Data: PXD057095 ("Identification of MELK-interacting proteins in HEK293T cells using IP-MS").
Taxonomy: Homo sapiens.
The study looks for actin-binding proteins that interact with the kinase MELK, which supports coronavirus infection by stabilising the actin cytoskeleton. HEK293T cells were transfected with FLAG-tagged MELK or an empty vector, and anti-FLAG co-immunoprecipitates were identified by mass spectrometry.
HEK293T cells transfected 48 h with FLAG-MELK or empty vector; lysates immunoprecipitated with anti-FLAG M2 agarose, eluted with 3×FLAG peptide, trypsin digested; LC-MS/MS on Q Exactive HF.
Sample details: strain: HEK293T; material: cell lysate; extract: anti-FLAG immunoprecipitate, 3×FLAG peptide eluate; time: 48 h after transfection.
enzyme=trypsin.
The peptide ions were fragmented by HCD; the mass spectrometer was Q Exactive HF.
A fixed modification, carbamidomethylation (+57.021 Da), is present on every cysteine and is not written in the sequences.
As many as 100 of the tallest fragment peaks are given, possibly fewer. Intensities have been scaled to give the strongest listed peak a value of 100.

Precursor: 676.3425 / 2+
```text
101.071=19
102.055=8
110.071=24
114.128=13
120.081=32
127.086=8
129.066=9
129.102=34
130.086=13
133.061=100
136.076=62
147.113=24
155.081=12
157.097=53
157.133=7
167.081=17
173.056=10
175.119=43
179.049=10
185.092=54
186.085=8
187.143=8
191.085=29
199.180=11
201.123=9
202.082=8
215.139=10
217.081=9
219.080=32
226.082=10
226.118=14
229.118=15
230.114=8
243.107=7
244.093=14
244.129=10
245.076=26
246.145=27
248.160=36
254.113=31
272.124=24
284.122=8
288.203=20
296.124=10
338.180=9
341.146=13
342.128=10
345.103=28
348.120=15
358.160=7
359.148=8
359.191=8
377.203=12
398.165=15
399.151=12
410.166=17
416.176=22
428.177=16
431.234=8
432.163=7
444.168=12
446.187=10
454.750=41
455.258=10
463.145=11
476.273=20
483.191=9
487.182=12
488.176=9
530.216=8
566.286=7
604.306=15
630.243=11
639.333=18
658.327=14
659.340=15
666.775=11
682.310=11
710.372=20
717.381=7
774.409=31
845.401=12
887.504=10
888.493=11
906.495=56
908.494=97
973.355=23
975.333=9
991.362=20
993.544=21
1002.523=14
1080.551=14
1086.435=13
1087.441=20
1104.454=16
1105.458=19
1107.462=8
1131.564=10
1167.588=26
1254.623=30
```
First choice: PSSSSPVAYVETK - firm, 99%
PTMs: none | Monoisotopic mass: 1350.6667 Da | Error: +2.8 ppm | Cleavages seen: 10 of 12
Assigned peaks: 102.055 immonium E, 129.102 y1-H2O, 130.086 y1-NH3, 136.076 immonium Y, 147.113 y1, 157.097 a2, 167.081 b2-H2O, 185.092 b2, 244.129 a3, 248.160 y2, 254.113 b3-H2O, 272.124 b3, 341.146 b4-H2O, 359.191 y3-H2O, 377.203 y3, 428.177 b5-H2O, 446.187 b5, 476.273 y4, 639.333 y5, 659.340 internal PVAYVE, 710.372 y6, 906.495 y8, 1080.551 y10, 1167.588 y11, 1254.623 y12